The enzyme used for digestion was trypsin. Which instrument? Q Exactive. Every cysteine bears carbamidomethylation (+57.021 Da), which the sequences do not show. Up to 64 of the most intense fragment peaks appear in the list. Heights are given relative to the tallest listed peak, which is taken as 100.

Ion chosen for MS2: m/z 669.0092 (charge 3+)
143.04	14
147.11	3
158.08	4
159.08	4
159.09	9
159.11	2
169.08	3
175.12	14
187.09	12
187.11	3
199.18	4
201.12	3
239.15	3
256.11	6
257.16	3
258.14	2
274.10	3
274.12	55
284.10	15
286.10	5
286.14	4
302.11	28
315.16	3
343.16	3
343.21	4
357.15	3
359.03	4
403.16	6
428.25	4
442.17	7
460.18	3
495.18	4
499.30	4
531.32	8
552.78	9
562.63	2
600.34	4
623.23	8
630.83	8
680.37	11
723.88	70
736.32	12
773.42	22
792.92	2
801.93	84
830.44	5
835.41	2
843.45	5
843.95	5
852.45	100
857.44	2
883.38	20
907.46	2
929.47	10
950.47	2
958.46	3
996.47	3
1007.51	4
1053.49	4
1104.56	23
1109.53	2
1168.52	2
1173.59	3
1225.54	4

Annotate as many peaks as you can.
175.12: y1, 531.32: y5, 1007.51: y9, 1104.56: y10, 552.78: y10++, 630.83: y11++, 680.37: y12++, 723.88: y13++, 773.42: y14++, 801.93: y15++, 852.45: y16++, 302.11: b2, 403.16: b3, 460.18: b4, 257.16: y2-NH3, 792.92: y15-H2O++, 843.45: y16-H2O++, 843.95: y16-NH3++, 284.10: b2-H2O, 442.17: b4-H2O, 274.12: a2, 159.08: internal TG, 159.11: internal VS-CO, 187.11: internal VS, 201.12: internal TV, 258.14: internal TGV, 343.21: internal SVR, 159.09: immonium W

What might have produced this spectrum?
1. DWTGVSVRPPSYEGTVVR - 99%

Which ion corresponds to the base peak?
m/z 852.45: y16++, the last 16 residues (TGVSVRPPSYEGTVVR), charge 2+.

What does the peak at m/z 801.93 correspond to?
m/z 801.93 is assigned as y15++, that is, the last 15 residues (GVSVRPPSYEGTVVR), charge 2+.

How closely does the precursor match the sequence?
The error is -0.4 ppm relative to the theoretical m/z of 669.0094.